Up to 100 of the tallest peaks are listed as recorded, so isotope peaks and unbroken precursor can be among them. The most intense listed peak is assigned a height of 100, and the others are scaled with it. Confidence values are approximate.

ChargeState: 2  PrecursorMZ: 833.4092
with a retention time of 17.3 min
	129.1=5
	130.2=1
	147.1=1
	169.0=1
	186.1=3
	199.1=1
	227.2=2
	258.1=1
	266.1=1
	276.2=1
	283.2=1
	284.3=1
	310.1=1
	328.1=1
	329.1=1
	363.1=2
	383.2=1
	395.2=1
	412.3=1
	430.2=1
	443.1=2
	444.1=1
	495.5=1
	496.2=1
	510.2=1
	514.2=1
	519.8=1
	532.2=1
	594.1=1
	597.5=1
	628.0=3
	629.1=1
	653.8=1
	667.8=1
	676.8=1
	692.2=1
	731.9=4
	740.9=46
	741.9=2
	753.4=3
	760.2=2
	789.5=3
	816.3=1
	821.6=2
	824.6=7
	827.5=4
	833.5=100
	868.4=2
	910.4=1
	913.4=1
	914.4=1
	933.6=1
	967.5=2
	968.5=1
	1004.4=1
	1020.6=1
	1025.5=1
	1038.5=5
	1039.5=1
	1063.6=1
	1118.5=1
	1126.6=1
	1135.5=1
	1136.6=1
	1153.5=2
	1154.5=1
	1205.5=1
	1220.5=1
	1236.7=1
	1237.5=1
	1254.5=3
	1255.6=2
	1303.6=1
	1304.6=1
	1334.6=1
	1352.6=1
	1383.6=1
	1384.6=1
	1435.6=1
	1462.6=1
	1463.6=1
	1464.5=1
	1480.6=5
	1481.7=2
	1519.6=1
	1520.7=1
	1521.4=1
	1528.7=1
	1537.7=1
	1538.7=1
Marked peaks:
129.1: y1-H2O
147.1: y1
186.1: b2
363.1: y3
628.0: y11^2
731.9: y13-H2O^2
740.9: y13^2
753.4: y6
824.6: prec-H2O^2
868.4: y7
913.4: b9
914.4: b9 iso1
967.5: y8
968.5: y8 iso1
1038.5: y9
1039.5: y9 iso1
1153.5: y10
1154.5: y10 iso1
1254.5: y11
1255.6: y11 iso1
1480.6: y13
1481.7: y13 iso1
Candidate sequences:
1. GKPETDAVDRSFSEK: very high, 99%
Chemical formula: C70H112N20O27; Mass error: +2.0 ppm; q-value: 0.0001; Source protein: Tight junction protein 1 (Tjp1, P39447); Residues: 1401-1415; Order taken from the database: G1-K2, P3-E4, R10-F12, S13-E14

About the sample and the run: Source organism: Mus musculus. Sample details: strain: Swiss; material: brain synaptic membrane fraction; time: postnatal day 15; extract: co-immunoprecipitation, on-bead tryptic digest. Peptides were generated by digestion with trypsin. Data were collected with HCD fragmentation on Orbitrap Fusion. MS2 resolution: low (0.5 m/z tolerance).